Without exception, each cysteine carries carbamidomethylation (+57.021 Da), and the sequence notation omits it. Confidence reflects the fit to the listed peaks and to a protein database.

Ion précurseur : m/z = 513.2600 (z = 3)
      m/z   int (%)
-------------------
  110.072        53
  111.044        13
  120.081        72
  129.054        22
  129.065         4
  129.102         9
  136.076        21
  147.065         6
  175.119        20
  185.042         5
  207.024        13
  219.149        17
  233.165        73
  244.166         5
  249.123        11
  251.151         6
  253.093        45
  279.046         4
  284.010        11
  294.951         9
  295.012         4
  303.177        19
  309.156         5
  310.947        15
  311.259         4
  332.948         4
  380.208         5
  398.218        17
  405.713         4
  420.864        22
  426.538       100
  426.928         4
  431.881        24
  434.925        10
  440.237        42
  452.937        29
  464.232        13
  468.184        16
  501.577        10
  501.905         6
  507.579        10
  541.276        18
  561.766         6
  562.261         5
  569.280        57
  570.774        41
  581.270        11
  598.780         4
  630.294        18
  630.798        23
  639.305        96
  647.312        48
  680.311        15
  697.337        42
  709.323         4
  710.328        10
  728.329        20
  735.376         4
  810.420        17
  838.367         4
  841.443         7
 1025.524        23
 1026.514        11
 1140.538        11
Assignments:
110.07,H immonium
120.08,F immonium
175.12,y1+
233.17,a2+
251.15,IH internal
253.09,HD internal
303.18,y2+
380.21,b3-H2O+
398.22,b3+
405.71,y6++
426.54,y10+++
440.24,y3+
464.23,y11+++
468.18,HDSQ internal
507.58,precursor-NH3+++
561.77,y9-H2O++
562.26,y9-NH3++
569.28,y4+
570.77,y9++
630.29,y10-H2O++
630.80,y10-H2O++ isotope
639.31,y10++
680.31,y5-NH3+
697.34,y5+
710.33,b6-H2O+
728.33,b6+
810.42,y6+
1025.52,y8+
1140.54,y9+
Top candidate: FIHDSQLQEHQR
Confidence: 90%
Other candidates: -
Mods: none | Molecular formula: C66H100N22O21 | Monoisotopic mass: 1536.7433 Da | Precursor mass error: +9.6 ppm | Order taken from the database: S5-Q6

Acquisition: Organism of origin: Homo sapiens. Precursors were fragmented using HCD.